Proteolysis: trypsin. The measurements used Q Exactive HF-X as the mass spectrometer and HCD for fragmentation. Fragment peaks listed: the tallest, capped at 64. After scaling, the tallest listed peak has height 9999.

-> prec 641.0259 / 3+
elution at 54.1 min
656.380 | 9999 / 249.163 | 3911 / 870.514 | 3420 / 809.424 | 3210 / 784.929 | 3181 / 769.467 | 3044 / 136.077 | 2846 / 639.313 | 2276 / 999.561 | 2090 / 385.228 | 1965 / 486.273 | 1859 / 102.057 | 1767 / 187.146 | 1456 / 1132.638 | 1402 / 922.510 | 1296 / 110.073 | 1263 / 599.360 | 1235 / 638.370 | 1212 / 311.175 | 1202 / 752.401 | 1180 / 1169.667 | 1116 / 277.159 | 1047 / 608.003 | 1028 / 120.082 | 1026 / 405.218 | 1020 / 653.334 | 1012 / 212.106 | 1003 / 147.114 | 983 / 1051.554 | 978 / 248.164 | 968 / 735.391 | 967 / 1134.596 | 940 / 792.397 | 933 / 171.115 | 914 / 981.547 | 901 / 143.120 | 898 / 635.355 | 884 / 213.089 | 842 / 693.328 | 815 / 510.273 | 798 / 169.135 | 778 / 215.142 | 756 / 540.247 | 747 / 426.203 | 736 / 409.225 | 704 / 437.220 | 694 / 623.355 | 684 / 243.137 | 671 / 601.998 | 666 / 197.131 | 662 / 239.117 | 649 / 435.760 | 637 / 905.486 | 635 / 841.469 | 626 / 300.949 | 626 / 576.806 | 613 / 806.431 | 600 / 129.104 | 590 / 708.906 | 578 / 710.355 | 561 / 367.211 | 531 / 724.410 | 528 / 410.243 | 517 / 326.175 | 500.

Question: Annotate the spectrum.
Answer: 102.057 [immonium E], 110.073 [immonium H], 129.104 [y1-H2O], 143.120 [internal IG-CO], 147.114 [y1], 169.135 [a2], 171.115 [internal IG], 187.146 [internal TL-CO], 197.131 [b2], 212.106 [internal PN], 215.142 [internal TL], 239.117 [internal TH], 243.137 [internal LE], 248.164 [y2], 311.175 [b3], 367.211 [y3-H2O], 385.228 [y3], 409.225 [internal GLTH], 410.243 [b4], 426.203 [internal PNVD], 435.760 [y8^2], 486.273 [y4], 540.247 [internal PNVDN], 599.360 [y5], 608.003 [y17^3], 635.355 [precursor-NH3^3], 638.370 [y6-H2O], 639.313 [b6], 653.334 [internal PNVDNI], 656.380 [y6], 724.410 [a7], 752.401 [b7], 769.467 [y7], 792.397 [b8-NH3], 809.424 [b8], 870.514 [y8], 905.486 [b9-NH3], 922.510 [b9], 981.547 [y9-H2O], 999.561 [y9], 1051.554 [b10], 1134.596 [b11-H2O], 1169.667 [y11]

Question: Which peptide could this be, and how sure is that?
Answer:
1. VPNVDNIGLETLGLTHTK | 85%
2. PVNVDNIGLETLGLTHTK | 10%
These differ by one swap of neighbours.